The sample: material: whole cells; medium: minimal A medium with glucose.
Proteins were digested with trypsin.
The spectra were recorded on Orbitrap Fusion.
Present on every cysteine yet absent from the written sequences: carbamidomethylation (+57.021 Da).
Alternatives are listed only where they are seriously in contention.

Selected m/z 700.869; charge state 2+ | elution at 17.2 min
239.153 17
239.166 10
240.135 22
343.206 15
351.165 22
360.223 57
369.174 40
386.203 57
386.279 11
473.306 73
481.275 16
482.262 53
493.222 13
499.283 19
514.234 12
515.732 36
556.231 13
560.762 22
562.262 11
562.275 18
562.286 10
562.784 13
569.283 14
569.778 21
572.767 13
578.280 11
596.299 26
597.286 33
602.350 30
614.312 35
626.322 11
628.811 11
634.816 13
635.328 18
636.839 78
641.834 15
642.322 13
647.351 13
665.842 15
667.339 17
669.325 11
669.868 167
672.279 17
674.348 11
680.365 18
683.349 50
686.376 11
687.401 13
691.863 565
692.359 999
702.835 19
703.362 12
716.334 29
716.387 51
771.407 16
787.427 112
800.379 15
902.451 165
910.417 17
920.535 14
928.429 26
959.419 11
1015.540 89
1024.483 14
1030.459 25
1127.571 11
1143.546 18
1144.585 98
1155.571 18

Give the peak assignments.
360.22 (y3) | 473.31 (y4) | 602.35 (y5) | 716.39 (y6) | 787.43 (y7) | 902.45 (y8) | 1015.54 (y9) | 1144.59 (y10) | 636.84 (y11++) | 386.20 (b3) | 499.28 (b4) | 614.31 (b5) | 928.43 (b8) | 1155.57 (b10) | 578.28 (b10++) | 1127.57 (y10-NH3) | 239.15 (b2-H2O) | 240.14 (b2-NH3) | 369.17 (b3-NH3) | 481.28 (b4-H2O) | 482.26 (b4-NH3) | 596.30 (b5-H2O) | 597.29 (b5-NH3) | 667.34 (b6-H2O) | 910.42 (b8-H2O) | 1024.48 (b9-NH3) | 569.28 (b10-H2O++) | 569.78 (b10-NH3++) | 691.86 (p-H2O++) | 692.36 (p-NH3++)

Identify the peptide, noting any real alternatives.
QKEIDANELNVK
Est. probability: 99%
Other candidates: none found

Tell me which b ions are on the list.
b3, b4, b5, b8 and b10.

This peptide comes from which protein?
Cobalt-zinc-cadmium resistance protein CzcC (czcC, A0AAC9D332, Flavobacterium anhuiense), residues 251 to 262 (not unique: other genes encoding it, 2).

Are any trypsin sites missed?
Yes, 1: after K2.

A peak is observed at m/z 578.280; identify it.
m/z: 578.280 | Ion: b10++ | Description: the first 10 residues (QKEIDANELN), charge 2+